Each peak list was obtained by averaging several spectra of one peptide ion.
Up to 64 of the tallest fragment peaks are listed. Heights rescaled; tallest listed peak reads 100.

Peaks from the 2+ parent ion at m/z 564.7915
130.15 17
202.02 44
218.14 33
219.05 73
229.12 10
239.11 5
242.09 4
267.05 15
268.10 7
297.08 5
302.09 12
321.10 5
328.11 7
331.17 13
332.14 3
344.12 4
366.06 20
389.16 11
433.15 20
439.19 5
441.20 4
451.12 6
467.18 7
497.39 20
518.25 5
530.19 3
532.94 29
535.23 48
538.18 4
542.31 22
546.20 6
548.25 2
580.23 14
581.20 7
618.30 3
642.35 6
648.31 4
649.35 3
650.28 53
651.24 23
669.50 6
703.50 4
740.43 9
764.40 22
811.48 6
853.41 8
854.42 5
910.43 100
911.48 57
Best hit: AM[+15.9949]FIDFGLAK 99%
Share of listed intensity explained: 54%; Backbone bonds with an ion: 6 of 9
Interpreted peaks: 910.43 -> y8, 219.05 -> b2, 911.48 -> y8+i, 650.28 -> y6, 535.23 -> y5, 218.14 -> y2, 651.24 -> y6+i, 366.06 -> b3, 331.17 -> y3, 451.12 -> a4, 518.25 -> y5-NH3

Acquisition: The sample material stems from Zea mays. The spectra were recorded with HCD fragmentation. Fragments were measured at unit resolution, so match them within 0.5 m/z.